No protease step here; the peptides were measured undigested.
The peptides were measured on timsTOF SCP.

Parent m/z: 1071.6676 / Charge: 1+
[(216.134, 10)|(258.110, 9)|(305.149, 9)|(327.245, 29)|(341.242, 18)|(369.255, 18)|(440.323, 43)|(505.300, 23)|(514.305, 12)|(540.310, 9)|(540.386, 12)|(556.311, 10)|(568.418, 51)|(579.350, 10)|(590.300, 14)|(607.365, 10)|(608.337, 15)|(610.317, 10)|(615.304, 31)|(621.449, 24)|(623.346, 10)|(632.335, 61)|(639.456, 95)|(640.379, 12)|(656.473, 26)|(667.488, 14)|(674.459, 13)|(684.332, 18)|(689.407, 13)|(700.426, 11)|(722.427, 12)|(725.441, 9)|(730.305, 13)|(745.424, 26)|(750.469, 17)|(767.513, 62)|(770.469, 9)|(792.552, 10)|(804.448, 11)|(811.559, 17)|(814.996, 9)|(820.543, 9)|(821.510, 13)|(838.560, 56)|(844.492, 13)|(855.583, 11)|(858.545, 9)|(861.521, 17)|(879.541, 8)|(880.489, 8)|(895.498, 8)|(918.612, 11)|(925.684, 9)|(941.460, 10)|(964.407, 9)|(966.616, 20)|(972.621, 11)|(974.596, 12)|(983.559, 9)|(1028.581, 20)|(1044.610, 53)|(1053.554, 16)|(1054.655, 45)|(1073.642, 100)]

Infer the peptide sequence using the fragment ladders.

With a charge of 1+, the precursor at m/z 1071.6676 amounts to 1070.660 Da as a neutral molecule.

In the y series, reading runs from the C-terminus and begins at water plus a proton (19.018):
y 305.149: +286.131 = a gap, not read here
y 632.335: +327.186 = a gap, not read here
y 745.424: +113.089 = L/I
y 844.492: +99.068 = V
From the final y ion to the full peptide (MH+): 227.18 = perhaps K + V (order unknown)

The b ions, taken from the N-terminus, build up from a proton (1.007):
b 327.245: +326.238 = a gap, not read here
b 440.323: +113.078 = L/I
b 568.418: +128.095 = K
b 639.456: +71.038 = A
b 767.513: +128.057 = Q
b 838.560: +71.047 = A
b 966.616: +128.056 = Q
Subtract the last b ion from the whole peptide (MH+, less water): 87.04 = S

Sequence with mass gaps: {227.18}VLKAQAQS. L = Leu or Ile.

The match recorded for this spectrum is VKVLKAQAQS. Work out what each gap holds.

VK accounts for the 227.18 gap (calc. 227.163).
Calculated mass 1070.645 Da; observed 1070.660 Da.

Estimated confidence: very strong
Peak assignments: y3 305.149 | b3 327.245 | b4 440.323 | b5 568.418 | y6-NH3 615.304 | b6-H2O 621.449 | y6 632.335 | b6 639.456 | y7 745.424 | b7-NH3 750.469 | b7 767.513 | b8-H2O 820.543 | b8-NH3 821.510 | b8 838.560 | y8 844.492 | b9 966.616 | p-NH3 1054.655